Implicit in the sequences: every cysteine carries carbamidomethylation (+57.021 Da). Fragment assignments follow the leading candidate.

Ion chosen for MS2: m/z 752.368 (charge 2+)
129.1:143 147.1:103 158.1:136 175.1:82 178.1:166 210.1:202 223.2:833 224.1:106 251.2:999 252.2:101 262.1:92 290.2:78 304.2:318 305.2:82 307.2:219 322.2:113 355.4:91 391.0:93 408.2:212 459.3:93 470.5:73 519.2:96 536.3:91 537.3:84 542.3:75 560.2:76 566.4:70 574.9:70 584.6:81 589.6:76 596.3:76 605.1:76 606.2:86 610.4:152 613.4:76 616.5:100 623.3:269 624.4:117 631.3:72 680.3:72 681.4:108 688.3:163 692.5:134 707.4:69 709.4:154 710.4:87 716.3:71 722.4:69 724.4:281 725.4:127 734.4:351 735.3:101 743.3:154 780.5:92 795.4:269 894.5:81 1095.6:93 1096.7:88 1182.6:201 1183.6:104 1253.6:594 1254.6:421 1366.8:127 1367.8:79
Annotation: 147.1: y_1; 307.2: y_2; 408.2: y_3; 536.3: y_4; 623.3: y_5; 724.4: y_6; 795.4: y_7; 894.5: y_8; 1095.6: y_10; 1182.6: y_11; 1253.6: y_12; 1366.8: y_13; 251.2: b_2; 322.2: b_3; 610.4: b_6; 709.4: b_7; 355.4: b_7^2+; 780.5: b_8; 129.1: y_1-H2O; 290.2: y_2-NH3; 519.2: y_4-NH3; 707.4: y_6-NH3; 304.2: b_3-H2O; 692.5: b_7-NH3; 223.2: a_2; 743.3: prec-H2O^2+; 624.4: y_5 iso1; 710.4: b_7 iso1; 725.4: y_6 iso1; 1183.6: y_11 iso1; 1254.6: y_12 iso1; 1367.8: y_13 iso1
Proposed peptide: HLASSNVATSQTCK
Estimated confidence: 99%
Runners-up: none
Modifications: only the fixed ones
Chemical formula: C60H102N20O23S
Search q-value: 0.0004
From protein: EF-hand domain-containing protein (Tb03.1J15.750, Q57XV3)
Location: 293-306
Organism: Trypanosoma brucei
Order taken from the database: S5-N6

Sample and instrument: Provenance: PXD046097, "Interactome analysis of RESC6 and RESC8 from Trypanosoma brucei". The sample was obtained from Trypanosoma brucei. Conditions of this sample: strain: procyclic form 29-13; material: mitochondrial extract; extract: streptavidin pulldown of biotinylated proteins; genotype: parental (no TurboID). Proteins were proteolysed with trypsin. MS2 spectra: HCD, acquired on Orbitrap Fusion Lumos. Fragments were measured at unit resolution, so match them within 0.5 m/z.